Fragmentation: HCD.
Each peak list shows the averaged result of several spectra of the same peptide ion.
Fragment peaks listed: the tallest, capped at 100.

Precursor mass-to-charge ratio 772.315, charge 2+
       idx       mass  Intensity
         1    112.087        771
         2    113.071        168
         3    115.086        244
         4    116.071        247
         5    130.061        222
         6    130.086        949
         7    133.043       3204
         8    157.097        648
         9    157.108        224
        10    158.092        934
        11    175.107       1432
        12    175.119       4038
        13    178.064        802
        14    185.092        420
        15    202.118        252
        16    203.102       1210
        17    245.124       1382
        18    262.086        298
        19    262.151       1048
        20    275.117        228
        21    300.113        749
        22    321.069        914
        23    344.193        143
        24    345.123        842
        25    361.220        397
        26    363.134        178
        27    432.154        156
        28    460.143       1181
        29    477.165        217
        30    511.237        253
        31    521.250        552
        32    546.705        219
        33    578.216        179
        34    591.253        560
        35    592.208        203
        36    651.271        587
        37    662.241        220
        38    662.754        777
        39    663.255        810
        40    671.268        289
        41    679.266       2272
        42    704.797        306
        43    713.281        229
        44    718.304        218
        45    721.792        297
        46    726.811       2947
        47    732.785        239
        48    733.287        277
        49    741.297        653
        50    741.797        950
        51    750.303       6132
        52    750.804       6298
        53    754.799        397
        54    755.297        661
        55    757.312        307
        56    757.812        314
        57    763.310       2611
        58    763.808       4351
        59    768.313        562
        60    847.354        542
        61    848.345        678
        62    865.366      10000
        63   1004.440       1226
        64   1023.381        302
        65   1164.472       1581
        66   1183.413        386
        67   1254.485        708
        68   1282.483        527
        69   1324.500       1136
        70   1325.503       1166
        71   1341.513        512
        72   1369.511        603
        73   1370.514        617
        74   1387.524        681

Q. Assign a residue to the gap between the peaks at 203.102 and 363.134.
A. The difference is 160.032, which corresponds to cysteine (C) with carbamidomethylation, residue mass 160.031.

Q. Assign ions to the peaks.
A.
ion	m/z
imm. R-NH3	112.087
imm. C(cam)	133.043
y1-H2O	157.108
y1-NH3	158.092
a2	175.107
y1	175.119
b2-H2O	185.092
b2	203.102
y2-NH3	245.124
int. TC[Carbamidomethyl]	262.086
y2	262.151
int. C[Carbamidomethyl]C[Carbamidomethyl]	321.069
y3-NH3	344.193
b3-H2O	345.123
y3	361.220
b3	363.134
int. C[Carbamidomethyl]C[Carbamidomethyl]R	477.165
y8++	511.237
y4	521.250
int. TC[Carbamidomethyl]C[Carbamidomethyl]R	578.216
y9++	591.253
b9++	592.208
a5	651.271
b5-NH3	662.241
y10-NH3++	662.754
y10-NH3++ isotope	663.255
y10++	671.268
b5	679.266
y11-NH3++	713.281
y11++	721.792
y6-H2O	750.303
prec-H2O++	763.310
prec-NH3++	763.808
y6	768.313
y7-H2O	847.354
y7-NH3	848.345
y7	865.366
y8-NH3	1004.440
b8	1023.381
y9-NH3	1164.472
b9	1183.413
a10	1254.485
b10	1282.483
y10-NH3	1324.500
y10-NH3 isotope	1325.503
a11	1341.513
b11	1369.511
b11 isotope	1370.514

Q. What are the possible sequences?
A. {"TTC[Carbamidomethyl]C[Carbamidomethyl]RPSC[Carbamidomethyl]C[Carbamidomethyl]VSR": "99%"}